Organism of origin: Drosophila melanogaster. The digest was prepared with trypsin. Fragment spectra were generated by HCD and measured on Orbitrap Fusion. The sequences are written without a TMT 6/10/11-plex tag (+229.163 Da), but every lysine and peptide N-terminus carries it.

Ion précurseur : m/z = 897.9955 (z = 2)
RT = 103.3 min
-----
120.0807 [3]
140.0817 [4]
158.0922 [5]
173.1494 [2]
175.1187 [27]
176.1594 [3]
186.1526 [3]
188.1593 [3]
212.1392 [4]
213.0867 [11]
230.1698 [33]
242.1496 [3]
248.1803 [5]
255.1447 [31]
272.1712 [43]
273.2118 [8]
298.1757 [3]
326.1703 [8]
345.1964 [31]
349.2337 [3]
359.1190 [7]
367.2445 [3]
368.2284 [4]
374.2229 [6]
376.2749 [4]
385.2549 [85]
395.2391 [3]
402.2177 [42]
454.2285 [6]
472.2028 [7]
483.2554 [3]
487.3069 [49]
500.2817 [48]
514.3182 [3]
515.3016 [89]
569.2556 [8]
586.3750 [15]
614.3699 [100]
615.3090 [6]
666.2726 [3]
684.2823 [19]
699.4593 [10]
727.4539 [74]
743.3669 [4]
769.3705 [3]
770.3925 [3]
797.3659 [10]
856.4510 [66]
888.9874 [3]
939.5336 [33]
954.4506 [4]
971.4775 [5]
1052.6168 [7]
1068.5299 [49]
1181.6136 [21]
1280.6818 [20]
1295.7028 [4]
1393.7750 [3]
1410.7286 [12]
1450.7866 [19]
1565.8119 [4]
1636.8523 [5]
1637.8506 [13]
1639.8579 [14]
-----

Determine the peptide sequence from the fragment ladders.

From precursor m/z 897.9955 and charge 2+, the neutral mass comes to 1793.976 Da.

Reading the y ions from the C-terminus, with water plus a proton (19.018) as the start:
y1 175.1187: +156.1009 = R
y2 272.1712: +97.0525 = P
y3 385.2549: +113.0837 = L/I
y4 500.2817: +115.0268 = D
y5 615.3090: +115.0273 = D
y6 743.3669: +128.0579 = Q
y7 856.4510: +113.0841 = L/I
y8 971.4775: +115.0265 = D
y9 1068.5299: +97.0524 = P
y10 1181.6136: +113.0837 = L/I
y11 1280.6818: +99.0682 = V
y12 1393.7750: +113.0932 = L/I
y13 1450.7866: +57.0116 = G
Between the last y ion and the whole peptide (MH+): 344.20 = D with the terminal +229.16

The b series goes from the N-terminus, and its starting value is a proton (1.007):
b1 345.1964: +344.1891 = D with the terminal +229.16
b2 402.2177: +57.0213 = G
b3 515.3016: +113.0839 = L/I
b4 614.3699: +99.0683 = V
b5 727.4539: +113.0840 = L/I
b7 939.5336: +212.0797 = a mass that would fit D + P
b8 1052.6168: +113.0832 = L/I
b10 1295.7028: +243.0860 = a mass that would fit D + Q, or E + N, or G + W
b11 1410.7286: +115.0258 = D
Step from the final b ion to the whole peptide (MH+ - H2O): 366.24 = an unread stretch

For the matched peptide, DGIVLPDIQDDIPR, the calculated mass is 1793.973 Da. The masses do not tell L from I, so that choice is not read from the ladders.

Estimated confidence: high
Explained peaks:
175.1187 → y1
272.1712 → y2
385.2549 → y3
500.2817 → y4
615.3090 → y5
743.3669 → y6
856.4510 → y7
971.4775 → y8
1068.5299 → y9
1181.6136 → y10
1280.6818 → y11
1393.7750 → y12
1450.7866 → y13
345.1964 → b1
402.2177 → b2
515.3016 → b3
614.3699 → b4
727.4539 → b5
939.5336 → b7
1052.6168 → b8
1295.7028 → b10
1410.7286 → b11
158.0922 → y1-NH3
255.1447 → y2-NH3
367.2445 → y3-H2O
368.2284 → y3-NH3
483.2554 → y4-NH3
954.4506 → y8-NH3
374.2229 → a2
487.3069 → a3
586.3750 → a4
699.4593 → a5
888.9874 → parent-H2O++
213.0867 → int. PD
242.1496 → int. IQ
326.1703 → int. LPD
359.1190 → int. QDD
454.2285 → int. PDIQ
472.2028 → int. DIQD
569.2556 → int. PDIQD
684.2823 → int. PDIQDD
230.1698 → intact tag